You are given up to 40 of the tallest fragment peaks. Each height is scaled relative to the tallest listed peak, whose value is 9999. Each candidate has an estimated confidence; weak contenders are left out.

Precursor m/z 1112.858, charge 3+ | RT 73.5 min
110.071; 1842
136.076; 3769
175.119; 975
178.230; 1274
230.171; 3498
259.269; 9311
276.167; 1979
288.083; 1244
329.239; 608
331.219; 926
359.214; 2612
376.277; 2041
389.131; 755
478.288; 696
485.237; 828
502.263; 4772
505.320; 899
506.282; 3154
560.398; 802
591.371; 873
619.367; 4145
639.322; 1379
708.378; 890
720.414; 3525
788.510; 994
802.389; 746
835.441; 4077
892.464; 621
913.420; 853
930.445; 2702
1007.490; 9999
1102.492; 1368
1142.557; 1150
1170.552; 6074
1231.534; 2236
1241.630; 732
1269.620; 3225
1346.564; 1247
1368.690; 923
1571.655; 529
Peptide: (+229.16)-EFITN(+0.98)GDYVVLAVDSHDEGDQYHPETR, probability 0.99
Modified residues: a TMT 6/10/11-plex tag on the N-terminus and deamidation on N5
Formula: C143[13C]4H215N36[15N]O52
Share of listed intensity explained: 81%
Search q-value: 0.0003
Protein match: Uncharacterized isochorismatase family protein PncA (pncA, O32091)
Position in protein: 40-66
Taxon: Bacillus subtilis
Measured neutral mass: 3335.552 Da
Peak labels:
* 110.071 = immonium H
* 136.076 = immonium Y
* 175.119 = y1
* 230.171 = cleaved tag
* 276.167 = y2
* 288.083 = internal N(+0.98)GD
* 331.219 = a1
* 359.214 = b1
* 389.131 = internal TN(+0.98)GD
* 478.288 = a2
* 485.237 = y4-NH3
* 502.263 = y4
* 506.282 = b2
* 591.371 = a3
* 619.367 = b3
* 639.322 = y5
* 720.414 = b4
* 802.389 = y6
* 835.441 = b5
* 892.464 = b6
* 913.420 = y7-NH3
* 930.445 = y7
* 1007.490 = b7
* 1102.492 = y9
* 1142.557 = a8
* 1170.552 = b8
* 1231.534 = y10
* 1241.630 = a9
* 1269.620 = b9
* 1346.564 = y11
* 1368.690 = b10

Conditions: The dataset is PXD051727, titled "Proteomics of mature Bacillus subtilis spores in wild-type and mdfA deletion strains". The analysed material came from Bacillus subtilis PY79. Sample conditions: strain: PY79; material: mature spores; extract: high pH reversed-phase peptide fraction; fraction: 1. Digested with trypsin. Instrument = Orbitrap Fusion.